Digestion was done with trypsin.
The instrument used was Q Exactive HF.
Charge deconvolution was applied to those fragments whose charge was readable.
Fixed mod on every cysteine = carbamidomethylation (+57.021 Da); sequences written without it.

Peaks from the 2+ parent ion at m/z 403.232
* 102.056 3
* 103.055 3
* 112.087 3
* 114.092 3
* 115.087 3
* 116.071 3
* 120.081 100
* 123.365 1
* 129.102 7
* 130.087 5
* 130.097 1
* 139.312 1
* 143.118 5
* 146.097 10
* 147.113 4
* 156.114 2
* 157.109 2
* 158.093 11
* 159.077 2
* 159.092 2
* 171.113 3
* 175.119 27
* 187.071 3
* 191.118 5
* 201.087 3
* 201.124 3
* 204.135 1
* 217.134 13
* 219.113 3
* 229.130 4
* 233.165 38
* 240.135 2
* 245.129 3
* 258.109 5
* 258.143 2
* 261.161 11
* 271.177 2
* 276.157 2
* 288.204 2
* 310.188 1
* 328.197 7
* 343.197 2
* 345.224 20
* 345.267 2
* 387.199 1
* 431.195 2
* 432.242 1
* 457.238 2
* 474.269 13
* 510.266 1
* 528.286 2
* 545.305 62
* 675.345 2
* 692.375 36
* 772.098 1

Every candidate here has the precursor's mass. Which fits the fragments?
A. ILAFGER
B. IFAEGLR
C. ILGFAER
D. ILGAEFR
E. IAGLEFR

Answer: B
Matched b and y ions by option: 2 for A, 7 for B, 2 for C, 2 for D and 2 for E.

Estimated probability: 99%
What each peak is: 175.119 y1 +R, 288.204 y2 +L, 345.224 y3 +G, 474.269 y4 +E, 545.305 y5 +A, 692.375 y6 +F, 261.161 b2 +IF, 157.109 y1-H2O, 158.093 y1-NH3, 271.177 y2-NH3, 328.197 y3-NH3, 457.238 y4-NH3, 528.286 y5-NH3, 675.345 y6-NH3, 233.165 a2, 143.118 internal GL-CO, 159.077 internal EG-CO, 171.113 internal GL, 187.071 internal EG, 191.118 internal FA-CO, 201.087 internal AE, 219.113 internal FA, 258.109 internal AEG, 102.056 E immonium, 112.087 R-NH3 immonium, 120.081 F immonium